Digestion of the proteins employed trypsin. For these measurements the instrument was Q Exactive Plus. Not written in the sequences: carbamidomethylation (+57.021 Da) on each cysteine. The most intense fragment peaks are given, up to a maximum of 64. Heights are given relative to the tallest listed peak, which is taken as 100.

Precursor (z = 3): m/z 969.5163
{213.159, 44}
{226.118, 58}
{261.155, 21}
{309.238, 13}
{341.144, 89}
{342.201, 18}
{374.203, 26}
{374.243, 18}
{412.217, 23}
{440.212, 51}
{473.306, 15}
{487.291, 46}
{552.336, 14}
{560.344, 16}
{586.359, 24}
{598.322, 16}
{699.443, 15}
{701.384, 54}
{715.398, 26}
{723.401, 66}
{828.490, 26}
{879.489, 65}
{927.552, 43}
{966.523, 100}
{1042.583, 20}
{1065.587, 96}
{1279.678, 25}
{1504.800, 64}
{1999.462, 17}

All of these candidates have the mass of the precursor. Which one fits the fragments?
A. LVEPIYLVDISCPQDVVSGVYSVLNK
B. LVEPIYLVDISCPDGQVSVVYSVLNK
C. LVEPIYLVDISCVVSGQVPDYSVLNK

Answer: A
Matches (b and y ions) = 17 for A, 13 for B and 13 for C.

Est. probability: 0.99
Matched peaks:
- y2, 261.155
- y3, 374.243
- y4, 473.306
- y5, 560.344
- y6, 723.401
- y8, 879.489
- y9, 966.523
- y10, 1065.587
- y12, 1279.678
- y14, 1504.800
- b2, 213.159
- b3, 342.201
- b5, 552.336
- b6, 715.398
- b7, 828.490
- b8, 927.552
- b9, 1042.583
- internal-PQ, 226.118
- internal-PQD, 341.144
- internal-PIY, 374.203
- internal-PQDV, 440.212
- internal-PIYL, 487.291
- internal-PIYLV, 586.359
- internal-PIYLVD, 701.384